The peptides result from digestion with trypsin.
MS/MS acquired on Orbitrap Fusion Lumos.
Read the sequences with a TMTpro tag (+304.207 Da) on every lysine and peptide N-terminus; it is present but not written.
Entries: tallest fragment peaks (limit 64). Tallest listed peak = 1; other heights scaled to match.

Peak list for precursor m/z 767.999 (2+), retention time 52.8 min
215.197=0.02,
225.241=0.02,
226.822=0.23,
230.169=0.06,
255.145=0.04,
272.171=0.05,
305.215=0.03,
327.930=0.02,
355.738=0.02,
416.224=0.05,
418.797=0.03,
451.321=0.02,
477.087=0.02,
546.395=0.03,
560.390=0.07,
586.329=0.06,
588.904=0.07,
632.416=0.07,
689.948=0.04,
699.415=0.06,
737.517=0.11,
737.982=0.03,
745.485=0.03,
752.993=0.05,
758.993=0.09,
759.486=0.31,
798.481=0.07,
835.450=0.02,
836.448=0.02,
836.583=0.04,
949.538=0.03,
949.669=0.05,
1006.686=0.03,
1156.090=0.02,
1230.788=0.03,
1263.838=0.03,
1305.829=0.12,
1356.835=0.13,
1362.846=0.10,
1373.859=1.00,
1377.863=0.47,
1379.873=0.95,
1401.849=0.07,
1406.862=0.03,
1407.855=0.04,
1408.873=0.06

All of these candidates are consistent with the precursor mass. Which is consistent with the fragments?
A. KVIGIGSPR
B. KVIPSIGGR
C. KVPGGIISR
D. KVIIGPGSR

KVIGIGSPR, listed as A. The counts of b and y ions that match are 13 for A, 6 for B, 4 for C and 8 for D.

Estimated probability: 0.99
What each peak is: 255.15 is y(2)-17, 272.17 is y(2), 305.22 is tag ion, 416.22 is y(4), 560.39 is b(5)^2+, 586.33 is y(6), 588.90 is b(6)^2+, 632.42 is b(7)^2+, 699.42 is y(7), 737.52 is b(1), 758.99 is precursor-18^2+, 759.49 is precursor-17^2+, 798.48 is y(8), 836.58 is b(2), 949.67 is b(3), 1006.69 is b(4), 1263.84 is b(7)